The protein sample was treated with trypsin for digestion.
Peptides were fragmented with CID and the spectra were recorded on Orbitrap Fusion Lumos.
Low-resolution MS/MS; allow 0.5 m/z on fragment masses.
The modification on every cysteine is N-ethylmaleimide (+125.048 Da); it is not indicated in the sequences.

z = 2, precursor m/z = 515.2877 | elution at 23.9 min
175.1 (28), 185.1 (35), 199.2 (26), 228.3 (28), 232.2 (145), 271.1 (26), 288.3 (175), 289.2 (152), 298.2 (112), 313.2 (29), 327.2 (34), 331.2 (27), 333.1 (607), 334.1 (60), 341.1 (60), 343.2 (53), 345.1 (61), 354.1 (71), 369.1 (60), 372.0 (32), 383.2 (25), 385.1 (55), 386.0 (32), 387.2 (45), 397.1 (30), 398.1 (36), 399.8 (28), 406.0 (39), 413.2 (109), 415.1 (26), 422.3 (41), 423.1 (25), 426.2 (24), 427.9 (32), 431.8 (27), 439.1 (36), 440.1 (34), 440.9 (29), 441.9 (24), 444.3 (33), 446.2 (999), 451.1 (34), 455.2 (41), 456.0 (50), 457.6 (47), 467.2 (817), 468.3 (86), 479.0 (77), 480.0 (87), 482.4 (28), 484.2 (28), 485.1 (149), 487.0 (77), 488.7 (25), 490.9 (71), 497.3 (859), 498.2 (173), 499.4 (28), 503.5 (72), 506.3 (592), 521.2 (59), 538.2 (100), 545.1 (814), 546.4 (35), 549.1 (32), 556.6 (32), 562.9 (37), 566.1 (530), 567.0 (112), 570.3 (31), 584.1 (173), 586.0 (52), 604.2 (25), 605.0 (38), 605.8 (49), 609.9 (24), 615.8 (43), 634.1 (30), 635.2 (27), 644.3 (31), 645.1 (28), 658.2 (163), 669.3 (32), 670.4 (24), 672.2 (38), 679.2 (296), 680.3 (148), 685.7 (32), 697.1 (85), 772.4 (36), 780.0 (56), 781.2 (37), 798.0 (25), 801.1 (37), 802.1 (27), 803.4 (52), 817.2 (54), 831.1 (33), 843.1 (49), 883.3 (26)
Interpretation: EGANIVITGR [0.99]
Mods: none | Molecular formula: C43H76N14O15 | Share of listed intensity explained: 56% | Backbone bonds with an ion: 7 of 9 | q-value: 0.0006 | Neutral mass: 1028.561 Da | Residues whose order the peaks leave open: E1-A3
Interpreted peaks: 175.1 (y1), 232.2 (y2), 333.1 (y3), 354.1 (b4-H2O), 372.0 (b4), 413.2 (y8-H2O 2+), 446.2 (y4), 467.2 (b5-H2O), 468.3 (b5-H2O iso1), 485.1 (b5), 506.3 (prec-H2O 2+), 545.1 (y5), 566.1 (b6-H2O), 567.0 (b6-H2O iso1), 584.1 (b6), 658.2 (y6), 679.2 (b7-H2O), 697.1 (b7), 772.4 (y7)